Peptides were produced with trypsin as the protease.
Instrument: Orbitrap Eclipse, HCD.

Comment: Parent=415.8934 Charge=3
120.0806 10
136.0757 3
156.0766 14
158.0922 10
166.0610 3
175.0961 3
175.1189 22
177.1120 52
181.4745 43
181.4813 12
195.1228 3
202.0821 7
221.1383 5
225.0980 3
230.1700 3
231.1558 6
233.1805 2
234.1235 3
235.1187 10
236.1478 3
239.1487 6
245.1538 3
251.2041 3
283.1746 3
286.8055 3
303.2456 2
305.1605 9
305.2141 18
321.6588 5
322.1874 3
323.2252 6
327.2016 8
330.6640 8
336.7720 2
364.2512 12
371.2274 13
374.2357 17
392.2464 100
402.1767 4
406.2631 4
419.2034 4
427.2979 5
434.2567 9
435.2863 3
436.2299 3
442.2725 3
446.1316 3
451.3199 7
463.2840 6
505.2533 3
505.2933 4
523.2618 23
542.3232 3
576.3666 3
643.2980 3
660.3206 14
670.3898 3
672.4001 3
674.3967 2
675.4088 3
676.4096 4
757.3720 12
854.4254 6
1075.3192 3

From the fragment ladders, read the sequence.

The uncharged mass of the precursor at m/z 415.8934 (3+) is 1244.658 Da.

y-ion series, C-terminus onward, starting at 19.018 (water plus a proton):
y1 175.1189: +156.1011 = R
y2 322.1874: +147.0685 = F
y3 436.2299: +114.0425 = N
y4 523.2618: +87.0319 = S
y5 660.3206: +137.0588 = H
y6 757.3720: +97.0514 = P
y7 854.4254: +97.0534 = P
From the last y ion to the intact peptide (MH+): 391.24 = S with the terminal +304.21

The assignment is [+304.2071]-SPPHSNFR, and calculation gives its mass as 1244.659 Da.

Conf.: 0.99
Fragment matches:
120.0806: imm. F
158.0922: y1-NH3
175.1189: y1
202.0821: SN internal
225.0980: HS internal
235.1187: PH internal
305.1605: y2-NH3
305.2141: cleaved tag
321.6588: y5-H2O++
322.1874: y2
330.6640: y5++
364.2512: a1
392.2464: b1
419.2034: y3-NH3
436.2299: y3
505.2533: y4-H2O
523.2618: y4
643.2980: y5-NH3
660.3206: y5
757.3720: y6
854.4254: y7